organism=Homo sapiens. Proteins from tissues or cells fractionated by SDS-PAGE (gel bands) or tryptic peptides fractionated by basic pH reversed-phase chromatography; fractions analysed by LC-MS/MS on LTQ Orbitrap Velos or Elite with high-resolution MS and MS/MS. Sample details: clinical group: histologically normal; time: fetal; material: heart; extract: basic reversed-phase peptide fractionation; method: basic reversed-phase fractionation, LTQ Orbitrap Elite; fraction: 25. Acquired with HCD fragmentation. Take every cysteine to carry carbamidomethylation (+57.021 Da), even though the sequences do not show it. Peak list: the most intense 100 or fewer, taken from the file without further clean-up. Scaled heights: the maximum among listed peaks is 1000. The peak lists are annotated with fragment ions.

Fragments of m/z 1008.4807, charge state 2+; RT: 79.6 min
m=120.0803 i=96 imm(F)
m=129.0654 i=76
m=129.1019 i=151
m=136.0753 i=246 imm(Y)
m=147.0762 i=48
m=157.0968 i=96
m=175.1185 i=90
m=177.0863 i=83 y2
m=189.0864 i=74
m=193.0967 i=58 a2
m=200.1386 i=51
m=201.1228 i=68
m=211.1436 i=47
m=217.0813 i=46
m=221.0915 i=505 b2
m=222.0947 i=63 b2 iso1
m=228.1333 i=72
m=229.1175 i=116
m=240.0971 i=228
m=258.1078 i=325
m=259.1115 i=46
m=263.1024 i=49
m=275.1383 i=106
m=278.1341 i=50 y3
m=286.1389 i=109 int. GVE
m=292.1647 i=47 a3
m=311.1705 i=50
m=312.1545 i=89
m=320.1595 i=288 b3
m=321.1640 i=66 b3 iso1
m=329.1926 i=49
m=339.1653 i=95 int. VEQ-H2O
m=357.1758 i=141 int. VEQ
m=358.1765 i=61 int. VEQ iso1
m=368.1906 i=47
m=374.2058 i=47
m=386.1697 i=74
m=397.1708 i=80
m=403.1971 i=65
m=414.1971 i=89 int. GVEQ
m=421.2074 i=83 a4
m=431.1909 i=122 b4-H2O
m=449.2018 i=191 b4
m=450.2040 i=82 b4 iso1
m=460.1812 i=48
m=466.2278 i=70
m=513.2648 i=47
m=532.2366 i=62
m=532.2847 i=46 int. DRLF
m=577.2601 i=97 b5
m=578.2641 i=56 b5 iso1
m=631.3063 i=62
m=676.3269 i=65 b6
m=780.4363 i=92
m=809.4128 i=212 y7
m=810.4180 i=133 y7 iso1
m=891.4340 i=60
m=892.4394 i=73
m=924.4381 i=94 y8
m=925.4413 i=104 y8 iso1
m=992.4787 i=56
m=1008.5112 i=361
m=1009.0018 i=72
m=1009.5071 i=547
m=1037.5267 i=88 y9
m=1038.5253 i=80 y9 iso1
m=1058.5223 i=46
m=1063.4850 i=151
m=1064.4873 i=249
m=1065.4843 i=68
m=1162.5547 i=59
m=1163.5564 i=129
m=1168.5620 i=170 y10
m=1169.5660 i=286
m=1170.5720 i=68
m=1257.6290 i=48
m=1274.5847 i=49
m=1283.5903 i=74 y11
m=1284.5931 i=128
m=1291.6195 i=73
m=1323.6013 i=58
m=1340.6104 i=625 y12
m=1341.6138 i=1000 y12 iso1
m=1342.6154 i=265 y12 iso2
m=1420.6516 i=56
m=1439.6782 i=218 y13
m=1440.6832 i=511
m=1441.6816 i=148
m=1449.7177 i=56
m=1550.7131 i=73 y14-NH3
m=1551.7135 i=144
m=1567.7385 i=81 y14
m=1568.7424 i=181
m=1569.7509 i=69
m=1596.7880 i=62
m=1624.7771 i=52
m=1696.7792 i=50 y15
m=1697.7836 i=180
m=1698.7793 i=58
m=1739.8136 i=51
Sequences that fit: {"YGVEQVGDMIDRLFDTSA": "very strong, 99%"}
Calculated monoisotopic mass: 2014.9306 Da
Mass error: +8.1 ppm
Intensity explained: 47%
Protein: Exocyst complex component 7 (EXOC7, Q9UPT5)
Position in protein: 718-735
Precursor neutral mass: 2014.947 Da
Residues the ladder does not order: Y1-G2, R12-D15, S17-A18